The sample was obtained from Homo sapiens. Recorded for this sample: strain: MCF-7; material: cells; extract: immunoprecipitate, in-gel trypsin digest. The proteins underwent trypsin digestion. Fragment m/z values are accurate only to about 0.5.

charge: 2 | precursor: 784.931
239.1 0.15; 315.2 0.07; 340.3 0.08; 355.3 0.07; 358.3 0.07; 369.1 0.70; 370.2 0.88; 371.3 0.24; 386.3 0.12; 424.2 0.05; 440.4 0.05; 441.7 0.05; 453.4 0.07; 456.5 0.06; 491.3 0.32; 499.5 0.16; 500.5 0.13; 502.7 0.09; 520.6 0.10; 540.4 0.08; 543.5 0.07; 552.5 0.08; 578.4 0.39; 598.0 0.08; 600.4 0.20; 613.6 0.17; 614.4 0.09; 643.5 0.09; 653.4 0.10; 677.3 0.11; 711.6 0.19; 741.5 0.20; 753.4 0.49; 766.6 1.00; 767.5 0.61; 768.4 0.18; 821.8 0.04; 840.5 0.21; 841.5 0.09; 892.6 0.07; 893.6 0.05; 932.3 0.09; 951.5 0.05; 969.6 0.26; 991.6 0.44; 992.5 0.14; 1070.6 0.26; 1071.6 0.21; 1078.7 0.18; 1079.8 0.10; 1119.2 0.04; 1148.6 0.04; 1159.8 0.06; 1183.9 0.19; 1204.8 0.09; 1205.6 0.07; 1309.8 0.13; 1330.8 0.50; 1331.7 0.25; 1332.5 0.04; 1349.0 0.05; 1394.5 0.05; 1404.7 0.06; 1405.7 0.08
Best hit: [Delta:H(2)C(2)]-VIFITEYVSSGSLK
Match confidence: probable, 90%
Other contenders: none in contention
Calculated monoisotopic mass: 1567.8498 Da; Matched intensity: 44%; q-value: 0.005; From protein: Nuclear receptor-binding protein 2 (NRBP2, Q9NSY0); Protein's organism: Homo sapiens; Residues whose order the peaks leave open: V1-I2, S10-S12, L13-K14
Ions assigned: y5 = 491.3, y6 = 578.4, y7 = 677.3, y8 = 840.5, y9 = 969.6, y10 = 1070.6, y11 = 1183.9, y12 = 1330.8, b2 = 239.1, b3 = 386.3, b4 = 499.5, b5 = 600.4, b7 = 892.6, b8 = 991.6, b9 = 1078.7, b12 = 1309.8, y9-H2O = 951.5, b6-H2O = 711.6, b10-NH3 = 1148.6, b11-H2O = 1204.8, a3 = 358.3, y8 iso1 = 841.5, b7 iso1 = 893.6, b8 iso1 = 992.5, y10 iso1 = 1071.6, b9 iso1 = 1079.8, b11-H2O iso1 = 1205.6, y12 iso1 = 1331.7